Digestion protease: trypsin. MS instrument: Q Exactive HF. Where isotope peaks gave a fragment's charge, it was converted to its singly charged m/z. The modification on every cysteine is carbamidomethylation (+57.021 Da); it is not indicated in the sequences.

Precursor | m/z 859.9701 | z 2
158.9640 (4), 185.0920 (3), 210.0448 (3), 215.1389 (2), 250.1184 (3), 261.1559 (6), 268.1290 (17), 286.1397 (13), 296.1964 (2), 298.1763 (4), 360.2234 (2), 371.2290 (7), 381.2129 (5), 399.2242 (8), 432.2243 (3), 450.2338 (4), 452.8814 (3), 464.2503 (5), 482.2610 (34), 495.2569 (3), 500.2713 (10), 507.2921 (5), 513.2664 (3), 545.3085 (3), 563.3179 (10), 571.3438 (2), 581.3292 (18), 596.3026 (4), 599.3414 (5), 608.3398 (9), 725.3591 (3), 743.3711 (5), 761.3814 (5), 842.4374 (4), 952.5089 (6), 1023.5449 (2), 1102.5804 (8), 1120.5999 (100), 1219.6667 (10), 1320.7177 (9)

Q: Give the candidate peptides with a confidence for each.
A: PSTLTVPAGSTVTFVNK
Certainty: firm, 99%

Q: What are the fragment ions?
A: y11 1120.5999; b5-H2O 482.2610; b6-H2O 581.3292; b3-H2O 268.1290; b3 286.1397; y12 1219.6667; b5 500.2713; y5 608.3398; y13 1320.7177; y11-H2O 1102.5804; b4 399.2242; a4 371.2290; y2 261.1559; y9 952.5089; b6 599.3414; b4-H2O 381.2129; y4 507.2921; int TVP 298.1763; b2 185.0920; int PAGSTV 513.2664; a6 571.3438; y3 360.2234; y10 1023.5449; int TL 215.1389

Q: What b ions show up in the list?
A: b2, b3, b4, b5 and b6.